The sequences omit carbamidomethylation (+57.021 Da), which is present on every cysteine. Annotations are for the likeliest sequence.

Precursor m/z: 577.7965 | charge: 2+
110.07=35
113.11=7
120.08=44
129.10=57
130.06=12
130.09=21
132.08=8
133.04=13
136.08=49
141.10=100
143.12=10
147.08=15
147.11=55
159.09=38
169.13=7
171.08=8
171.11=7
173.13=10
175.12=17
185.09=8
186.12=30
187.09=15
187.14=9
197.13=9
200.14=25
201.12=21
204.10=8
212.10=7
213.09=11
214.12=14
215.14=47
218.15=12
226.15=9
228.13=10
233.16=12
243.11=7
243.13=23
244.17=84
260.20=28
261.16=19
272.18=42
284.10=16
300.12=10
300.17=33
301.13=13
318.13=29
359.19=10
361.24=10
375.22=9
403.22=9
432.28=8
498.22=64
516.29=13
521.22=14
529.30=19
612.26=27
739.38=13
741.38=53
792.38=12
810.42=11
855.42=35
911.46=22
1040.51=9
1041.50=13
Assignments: y1-H2O 129.10, y1-NH3 130.09, y1 147.11, W immonium 159.09, y2-H2O 226.15, y2 244.17, a2 272.18, b2 300.17, y3 359.19, internal-PDGID 498.22, y5 529.30, y7 741.38, y8 855.42, y9 1041.50
Best match: IWNPDGIDPK [99%]
Modified residues: none | Formula: C53H79N13O16 | Mass error: +1.4 ppm | Matched intensity: 38% | Cleavages seen: 7 of 9 | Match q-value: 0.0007 | Cleavage: one end was not made by the enzyme | Residues whose order the peaks leave open: P4-D5, G6-I7

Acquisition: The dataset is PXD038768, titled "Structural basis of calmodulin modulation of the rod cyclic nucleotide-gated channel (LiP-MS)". Sample organism: Bos taurus. Rod outer segments in LiP buffer, calmodulin titration, 5 min proteinase K or water, boiled, deoxycholate, TCEP/iodoacetamide, trypsin/Lys-C, C18 cleanup; Easy-nLC 1200 C18 120 min gradient, Orbitrap Exploris 480, 41-window DIA; pooled DDA for library. Conditions of this sample: material: rod outer segment membranes. The proteins underwent trypsin digestion. MS/MS on Orbitrap Exploris 480, fragmentation by HCD.